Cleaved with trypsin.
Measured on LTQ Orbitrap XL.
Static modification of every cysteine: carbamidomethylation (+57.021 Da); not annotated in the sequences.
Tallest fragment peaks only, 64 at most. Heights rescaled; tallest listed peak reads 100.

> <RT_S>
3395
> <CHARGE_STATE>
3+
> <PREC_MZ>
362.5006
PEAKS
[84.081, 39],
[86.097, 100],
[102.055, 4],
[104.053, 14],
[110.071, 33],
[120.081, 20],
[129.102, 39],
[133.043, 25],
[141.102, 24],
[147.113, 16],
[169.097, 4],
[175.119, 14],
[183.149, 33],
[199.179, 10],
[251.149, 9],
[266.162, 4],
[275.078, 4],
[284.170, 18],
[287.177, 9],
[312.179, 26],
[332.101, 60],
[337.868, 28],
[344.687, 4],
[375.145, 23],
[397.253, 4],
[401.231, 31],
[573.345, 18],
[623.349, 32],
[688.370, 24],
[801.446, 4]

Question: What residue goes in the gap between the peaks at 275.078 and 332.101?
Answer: Measured gap 57.023 versus residue mass 57.021: a match to glycine (G).

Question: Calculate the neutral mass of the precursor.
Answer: 1084.480 Da, from (m/z − 1.00728) × 3.

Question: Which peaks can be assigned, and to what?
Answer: 147.113 (y1); 284.170 (y2); 397.253 (y3); 623.349 (y5); 312.179 (y5²⁺); 275.078 (b2); 332.101 (b3); 129.102 (y1-H2O); 266.162 (y2-H2O); 133.043 (a1); 251.149 (internal LH); 84.081 (imm K-NH3); 86.097 (imm L/I); 102.055 (imm E); 104.053 (imm M); 110.071 (imm H)

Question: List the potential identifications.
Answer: CNGMPELHK (confident, 99%)

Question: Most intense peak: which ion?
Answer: The peak at m/z 86.097 belongs to imm L/I, i.e. the immonium ion of leucine or isoleucine.

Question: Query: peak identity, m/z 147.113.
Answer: At m/z 147.113 the ion is y1, which denotes the last residue (K), charge 1+.

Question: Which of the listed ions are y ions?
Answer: y1, y2, y3 and y5.